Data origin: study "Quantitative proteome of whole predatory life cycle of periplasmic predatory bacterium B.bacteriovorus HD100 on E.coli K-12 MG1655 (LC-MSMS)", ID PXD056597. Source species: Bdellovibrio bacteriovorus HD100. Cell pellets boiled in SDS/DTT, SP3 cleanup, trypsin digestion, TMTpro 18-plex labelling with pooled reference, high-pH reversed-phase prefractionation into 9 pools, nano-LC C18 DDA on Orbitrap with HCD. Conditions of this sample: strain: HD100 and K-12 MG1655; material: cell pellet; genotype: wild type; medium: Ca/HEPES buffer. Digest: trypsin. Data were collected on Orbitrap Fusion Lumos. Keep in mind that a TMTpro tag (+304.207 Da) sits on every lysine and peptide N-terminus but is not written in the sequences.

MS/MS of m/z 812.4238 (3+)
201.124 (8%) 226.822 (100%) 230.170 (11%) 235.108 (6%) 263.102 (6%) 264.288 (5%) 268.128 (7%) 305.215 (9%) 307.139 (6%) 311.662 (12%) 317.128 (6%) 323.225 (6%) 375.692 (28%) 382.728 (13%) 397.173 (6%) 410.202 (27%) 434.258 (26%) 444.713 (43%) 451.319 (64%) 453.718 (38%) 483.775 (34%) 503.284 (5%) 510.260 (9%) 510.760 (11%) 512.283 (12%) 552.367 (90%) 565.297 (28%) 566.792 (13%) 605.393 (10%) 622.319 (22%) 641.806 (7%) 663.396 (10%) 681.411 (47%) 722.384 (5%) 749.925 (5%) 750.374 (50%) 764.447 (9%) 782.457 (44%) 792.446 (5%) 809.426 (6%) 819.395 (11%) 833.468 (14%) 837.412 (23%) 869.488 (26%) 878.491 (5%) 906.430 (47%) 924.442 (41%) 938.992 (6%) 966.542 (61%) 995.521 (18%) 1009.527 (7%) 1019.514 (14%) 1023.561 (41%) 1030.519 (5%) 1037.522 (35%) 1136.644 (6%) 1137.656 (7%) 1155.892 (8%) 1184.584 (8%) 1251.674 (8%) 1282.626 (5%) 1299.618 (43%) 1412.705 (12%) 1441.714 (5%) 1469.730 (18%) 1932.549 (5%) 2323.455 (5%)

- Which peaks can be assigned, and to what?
  y1 = 451.319; y2 = 552.367; y3 = 681.411; y4 = 782.457; y5 = 869.488; y6 = 966.542; y6^2 = 483.775; y7 = 1023.561; y7^2 = 512.283; y8 = 1136.644; y9 = 1251.674; b1 = 434.258; b2 = 565.297; b3 = 622.319; b4 = 750.374; b5 = 837.412; b6 = 924.442; b7 = 1037.522; b8 = 1184.584; b9 = 1299.618; b10 = 1412.705; b11 = 1469.730; y3-H2O = 663.396; y4-H2O = 764.447; y4-H2O^2 = 382.728; y7-H2O^2 = 503.284; b5-H2O = 819.395; b6-H2O = 906.430; b7-H2O = 1019.514; a4 = 722.384; a7 = 1009.527; int. SL = 201.124; int. FD-CO = 235.108; int. FD = 263.102; int. MGQ = 317.128; cleaved tag = 305.215; y8 isotope = 1137.656

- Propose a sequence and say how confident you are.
  EMGQSSLFDLGPSTETK (confidence 99%)

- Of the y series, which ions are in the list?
  y1, y2, y3, y4, y5, y6, y7, y8 and y9.